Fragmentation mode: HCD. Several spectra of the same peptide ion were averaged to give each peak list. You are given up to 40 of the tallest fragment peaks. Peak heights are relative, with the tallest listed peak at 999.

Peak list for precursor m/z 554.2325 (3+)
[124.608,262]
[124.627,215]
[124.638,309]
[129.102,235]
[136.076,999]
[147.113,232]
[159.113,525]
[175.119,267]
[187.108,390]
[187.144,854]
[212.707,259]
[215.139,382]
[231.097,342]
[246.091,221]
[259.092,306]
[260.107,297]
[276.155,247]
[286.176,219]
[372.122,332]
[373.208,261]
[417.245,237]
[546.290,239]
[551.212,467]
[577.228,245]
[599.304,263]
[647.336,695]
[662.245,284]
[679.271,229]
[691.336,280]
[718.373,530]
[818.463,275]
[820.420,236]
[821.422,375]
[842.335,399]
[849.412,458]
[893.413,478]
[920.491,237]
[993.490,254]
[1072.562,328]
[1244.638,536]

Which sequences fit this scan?
MQTDTLEYQC[Carbamidomethyl]DEK
Certainty: confident

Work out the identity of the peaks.
147.113	y1
276.155	y2
551.212	y4
679.271	y5
842.335	y6
260.107	b2
577.228	b5
129.102	y1-H2O
662.245	y5-NH3
136.076	immonium Y

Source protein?
Membrane-bound lysozyme inhibitor of C-type lysozyme (mliC, P28224), residues 28 to 40.

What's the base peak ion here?
What appears at m/z 136.076 is immonium Y, namely the immonium ion of tyrosine.